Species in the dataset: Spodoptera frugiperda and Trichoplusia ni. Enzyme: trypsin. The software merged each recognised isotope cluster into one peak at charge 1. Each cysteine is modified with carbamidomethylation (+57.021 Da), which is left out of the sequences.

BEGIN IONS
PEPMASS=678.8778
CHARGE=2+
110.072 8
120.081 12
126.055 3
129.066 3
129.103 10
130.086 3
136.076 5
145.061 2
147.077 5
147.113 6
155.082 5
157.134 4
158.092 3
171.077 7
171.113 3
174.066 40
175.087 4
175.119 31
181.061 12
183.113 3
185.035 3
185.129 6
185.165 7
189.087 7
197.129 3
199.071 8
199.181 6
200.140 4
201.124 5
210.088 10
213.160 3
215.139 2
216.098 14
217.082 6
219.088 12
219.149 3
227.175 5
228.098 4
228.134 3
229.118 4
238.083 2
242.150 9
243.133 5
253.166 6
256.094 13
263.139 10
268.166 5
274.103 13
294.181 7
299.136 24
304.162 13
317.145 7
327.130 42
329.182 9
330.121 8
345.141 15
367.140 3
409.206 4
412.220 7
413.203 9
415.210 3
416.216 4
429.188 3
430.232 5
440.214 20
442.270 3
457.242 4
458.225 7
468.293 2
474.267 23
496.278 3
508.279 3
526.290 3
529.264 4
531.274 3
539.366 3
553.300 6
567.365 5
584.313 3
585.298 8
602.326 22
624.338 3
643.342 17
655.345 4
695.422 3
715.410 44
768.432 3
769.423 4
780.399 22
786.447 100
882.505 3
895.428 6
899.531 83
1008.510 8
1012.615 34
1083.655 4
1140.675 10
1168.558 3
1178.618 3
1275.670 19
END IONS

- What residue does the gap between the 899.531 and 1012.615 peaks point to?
  Between the peaks lies a gap of 113.084, matching leucine or isoleucine (L/I), for which the residue mass is 113.084.

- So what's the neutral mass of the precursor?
  From (m/z − 1.00728) × 2 we get 1355.741 Da.

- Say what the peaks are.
  175.119 is y1 | 304.162 is y2 | 474.267 is y4 | 602.326 is y5 | 715.410 is y6 | 786.447 is y7 | 899.531 is y8 | 1012.615 is y9 | 1083.655 is y10 | 1140.675 is y11 | 217.082 is b2 | 274.103 is b3 | 345.141 is b4 | 458.225 is b5 | 158.092 is y1-NH3 | 457.242 is y4-NH3 | 584.313 is y5-H2O | 585.298 is y5-NH3 | 768.432 is y7-H2O | 769.423 is y7-NH3 | 882.505 is y8-NH3 | 199.071 is b2-H2O | 256.094 is b3-H2O | 327.130 is b4-H2O | 440.214 is b5-H2O | 553.300 is b6-H2O | 624.338 is b7-H2O | 189.087 is a2 | 317.145 is a4 | 430.232 is a5 | 129.066 is int(GA) | 145.061 is int(SG) | 157.134 is int(AL-CO) | 171.113 is int(GL) | 185.129 is int(AL) | 199.181 is int(LL-CO) | 215.139 is int(LE-CO) | 216.098 is int(SGA) | 227.175 is int(LL) | 242.150 is int(LQ) | 243.133 is int(LE) | 329.182 is int(SGAL)

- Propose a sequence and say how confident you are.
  {"ESGALLALQGLER": 0.99}

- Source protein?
  Golgi-specific brefeldin A-resistance guanine nucleotide exchange factor 1 (LOC118272124, A0A9R0DMM1, Spodoptera frugiperda), residues 940 to 952 (not unique: other genes encoding it, 1).

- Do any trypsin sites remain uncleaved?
  None were missed.